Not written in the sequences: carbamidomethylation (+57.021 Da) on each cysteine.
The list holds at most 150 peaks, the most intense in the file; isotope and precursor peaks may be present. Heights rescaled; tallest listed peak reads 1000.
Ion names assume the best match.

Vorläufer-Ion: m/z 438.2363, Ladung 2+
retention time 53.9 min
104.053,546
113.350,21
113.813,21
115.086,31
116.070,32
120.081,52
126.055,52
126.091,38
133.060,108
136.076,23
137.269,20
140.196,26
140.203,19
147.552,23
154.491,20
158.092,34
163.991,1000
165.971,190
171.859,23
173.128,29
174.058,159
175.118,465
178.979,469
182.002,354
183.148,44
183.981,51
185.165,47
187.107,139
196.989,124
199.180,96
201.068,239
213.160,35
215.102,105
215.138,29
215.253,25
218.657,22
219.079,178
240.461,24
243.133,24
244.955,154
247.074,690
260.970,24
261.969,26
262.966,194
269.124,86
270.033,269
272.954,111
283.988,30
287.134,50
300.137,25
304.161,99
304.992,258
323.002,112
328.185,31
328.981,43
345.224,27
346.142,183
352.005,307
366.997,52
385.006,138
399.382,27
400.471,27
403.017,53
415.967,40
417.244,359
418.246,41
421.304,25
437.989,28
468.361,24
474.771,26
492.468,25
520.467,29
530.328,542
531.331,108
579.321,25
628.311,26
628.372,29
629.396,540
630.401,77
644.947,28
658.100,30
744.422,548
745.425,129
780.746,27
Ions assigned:
175.118: y1+ +R
304.161: y2+ +E
417.244: y3+ +I
530.328: y4+ +L
629.396: y5+ +V
744.422: y6+ +D
247.074: b2+ +MD
346.142: b3+ +V
158.092: y1-NH3+
287.134: y2-NH3+
219.079: a2+
185.165: int. VL-CO
187.107: int. DV-CO
213.160: int. VL
215.102: int. DV
215.138: int. IE-CO
243.133: int. IE
328.185: int. DVL
104.053: imm. M
418.246: y3+ iso1
531.331: y4+ iso1
630.401: y5+ iso1
745.425: y6+ iso1
Call: MDVLIER
How sure: 0.99
Other candidates: -
Formula: C37H66N10O12S
Monoisotopic mass: 874.4582 Da
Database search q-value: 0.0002
Source protein: Polyprotein allergen nematode domain-containing protein (Bma-npa-1, A0A4E9FPK7)
Protein positions: 3090-3096
Species: Brugia malayi
Precursor neutral mass: 874.458 Da

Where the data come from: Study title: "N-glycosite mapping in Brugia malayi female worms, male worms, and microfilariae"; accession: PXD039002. Sample species: Brugia malayi. Recorded for this sample: material: whole worms; time: adult female; treatment: PNGase F deglycosylation in 18O water; extract: total tryptic peptides (no enrichment). Enzymatic digestion was performed using trypsin. Tandem mass spectra were obtained on Q Exactive by means of HCD fragmentation.